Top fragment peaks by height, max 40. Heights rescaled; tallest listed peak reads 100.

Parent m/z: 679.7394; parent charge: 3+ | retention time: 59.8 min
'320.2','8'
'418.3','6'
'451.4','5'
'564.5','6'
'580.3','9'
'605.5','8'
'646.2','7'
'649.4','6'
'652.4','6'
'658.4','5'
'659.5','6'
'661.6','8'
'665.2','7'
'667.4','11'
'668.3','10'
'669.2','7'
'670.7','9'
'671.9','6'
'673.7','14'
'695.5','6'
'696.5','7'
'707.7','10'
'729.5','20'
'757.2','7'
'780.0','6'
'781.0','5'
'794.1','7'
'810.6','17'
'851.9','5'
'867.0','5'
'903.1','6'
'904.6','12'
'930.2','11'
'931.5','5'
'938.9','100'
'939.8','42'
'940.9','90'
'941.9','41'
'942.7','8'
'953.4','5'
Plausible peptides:
1. (+304.21)-IEVTYK(+304.21)DEK(+304.21) (prob. 90%)
Modified residues: a TMTpro tag on the N-terminus, a TMTpro tag on K6 and a TMTpro tag on K9
Elemental formula: C74[13C]21H156N14[15N]6O27
Theoretical neutral mass: 2036.1975 Da
Intensity explained: 17%
Bond coverage: 6 of 8
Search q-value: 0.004
Measured neutral mass: 2036.196 Da
Stretches of unproven order: E2-V3, T4-Y5
Fragment assignments:
729.5 b7(2+) or b4-18
810.6 y8(2+)
673.7 precursor-18(3+)
580.3 y2
794.1 b8(2+)
696.5 y6(2+)
418.3 b1
695.5 y3
564.5 y4(2+)
451.4 y1

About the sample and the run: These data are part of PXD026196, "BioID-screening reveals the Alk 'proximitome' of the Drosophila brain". The sample was obtained from Drosophila melanogaster. Sample details: material: larval brain; extract: streptavidin pull-down of biotinylated proteins. Cleaved with trypsin. Recorded with CID fragmentation (instrument: Orbitrap Fusion Lumos). Fragment tolerance: 0.5 m/z.